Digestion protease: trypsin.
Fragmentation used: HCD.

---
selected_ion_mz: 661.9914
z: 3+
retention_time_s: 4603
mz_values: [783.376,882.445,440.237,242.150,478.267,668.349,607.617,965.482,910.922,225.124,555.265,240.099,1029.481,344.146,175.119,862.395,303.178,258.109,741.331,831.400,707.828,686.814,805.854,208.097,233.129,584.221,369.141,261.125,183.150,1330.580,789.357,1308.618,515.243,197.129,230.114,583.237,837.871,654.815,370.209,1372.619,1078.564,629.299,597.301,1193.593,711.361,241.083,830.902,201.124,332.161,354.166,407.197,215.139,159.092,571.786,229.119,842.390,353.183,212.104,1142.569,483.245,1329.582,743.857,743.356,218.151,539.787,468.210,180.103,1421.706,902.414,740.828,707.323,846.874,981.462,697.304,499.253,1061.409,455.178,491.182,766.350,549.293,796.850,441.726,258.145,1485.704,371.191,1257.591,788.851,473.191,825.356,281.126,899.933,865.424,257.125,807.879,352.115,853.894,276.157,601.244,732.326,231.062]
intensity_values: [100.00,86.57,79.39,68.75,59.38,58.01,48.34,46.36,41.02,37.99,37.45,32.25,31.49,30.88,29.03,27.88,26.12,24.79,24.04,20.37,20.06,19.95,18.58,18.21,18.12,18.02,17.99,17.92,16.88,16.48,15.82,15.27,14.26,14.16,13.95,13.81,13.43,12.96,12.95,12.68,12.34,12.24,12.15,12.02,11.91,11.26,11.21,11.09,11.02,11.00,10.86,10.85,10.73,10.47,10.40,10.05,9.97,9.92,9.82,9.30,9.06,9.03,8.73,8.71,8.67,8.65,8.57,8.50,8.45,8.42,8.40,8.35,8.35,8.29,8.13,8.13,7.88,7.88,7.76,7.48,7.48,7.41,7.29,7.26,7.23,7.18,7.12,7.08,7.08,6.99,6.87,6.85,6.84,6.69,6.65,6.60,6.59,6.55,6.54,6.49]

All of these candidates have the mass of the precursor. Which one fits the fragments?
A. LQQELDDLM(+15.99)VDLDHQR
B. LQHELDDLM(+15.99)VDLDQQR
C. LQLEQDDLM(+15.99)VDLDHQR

Answer: A
Ion types: b and y; matched: 23 for A, 3 for B and 18 for C.

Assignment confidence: high
Labelled peaks:
  175.119 y1
  201.124 int(LD-CO)
  225.124 b2-NH3
  229.119 int(LD)
  230.114 int(QE-CO)
  231.062 int(DD)
  240.099 int(QE-H2O)
  242.150 b2
  257.125 int(QQ)
  258.109 int(QE)
  303.178 y2
  344.146 int(LDD)
  353.183 b3-NH3
  370.209 b3
  371.191 int(QEL)
  440.237 y3
  441.726 y7²⁺
  473.191 int(ELDD)
  483.245 y8-CH4SO²⁺
  491.182 int(DDLM(+15.99))
  499.253 b4
  515.243 y8²⁺
  539.787 y9-CH4SO²⁺
  555.265 y4
  571.786 y9²⁺
  597.301 y10-CH4SO²⁺
  629.299 y10²⁺
  654.815 y11-CH4SO²⁺
  668.349 y5
  686.814 y11²⁺
  711.361 y12-CH4SO²⁺
  743.356 y12²⁺
  743.857 y12²⁺ M+1
  766.350 y6-NH3
  783.376 y6
  807.879 y13²⁺
  842.390 b7
  865.424 y7-NH3
  882.445 y7
  965.482 y8-CH4SO
  1029.481 y8
  1078.564 y9-CH4SO
  1142.569 y9
  1193.593 y10-CH4SO
  1257.591 y10
  1308.618 y11-CH4SO
  1372.619 y11
  1421.706 y12-CH4SO
  1485.704 y12